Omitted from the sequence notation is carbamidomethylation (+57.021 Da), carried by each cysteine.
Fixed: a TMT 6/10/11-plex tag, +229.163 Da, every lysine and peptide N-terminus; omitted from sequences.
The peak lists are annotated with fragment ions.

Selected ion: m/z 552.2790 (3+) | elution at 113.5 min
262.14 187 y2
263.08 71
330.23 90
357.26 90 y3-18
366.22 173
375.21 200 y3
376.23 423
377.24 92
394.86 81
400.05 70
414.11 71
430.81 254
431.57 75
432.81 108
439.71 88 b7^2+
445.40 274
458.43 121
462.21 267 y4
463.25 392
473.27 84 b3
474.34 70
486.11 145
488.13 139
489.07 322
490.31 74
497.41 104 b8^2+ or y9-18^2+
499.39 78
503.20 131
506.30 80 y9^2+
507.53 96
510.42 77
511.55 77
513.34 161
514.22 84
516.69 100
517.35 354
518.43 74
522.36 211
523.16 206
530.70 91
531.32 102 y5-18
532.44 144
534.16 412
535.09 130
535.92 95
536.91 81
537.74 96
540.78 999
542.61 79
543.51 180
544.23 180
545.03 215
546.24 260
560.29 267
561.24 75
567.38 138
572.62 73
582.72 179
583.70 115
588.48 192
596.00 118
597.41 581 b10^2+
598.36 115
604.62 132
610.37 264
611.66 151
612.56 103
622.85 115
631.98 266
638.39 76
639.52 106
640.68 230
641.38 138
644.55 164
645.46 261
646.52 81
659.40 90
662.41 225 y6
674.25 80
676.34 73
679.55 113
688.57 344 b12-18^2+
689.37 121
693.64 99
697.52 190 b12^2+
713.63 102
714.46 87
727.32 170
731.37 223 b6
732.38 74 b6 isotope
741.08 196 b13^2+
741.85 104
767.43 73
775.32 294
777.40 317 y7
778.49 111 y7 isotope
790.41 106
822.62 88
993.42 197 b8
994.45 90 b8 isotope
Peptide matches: {"DGAGNSFDLSSLSR": "very strong, 99%"}
Elemental formula: C66[13C]4H112N19[15N]O26 | Share of listed intensity explained: 23% | Cleavages seen: 9 of 13 | Protein match: Cation-independent mannose-6-phosphate receptor (IGF2R, P11717) | Residues: 1373-1386

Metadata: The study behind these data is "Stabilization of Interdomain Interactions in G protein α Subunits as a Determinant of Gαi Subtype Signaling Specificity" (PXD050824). This sample is of Homo sapiens origin. Protease used: trypsin. Acquired on Orbitrap Fusion with CID. Fragment masses are of low resolution, good to about 0.5 m/z.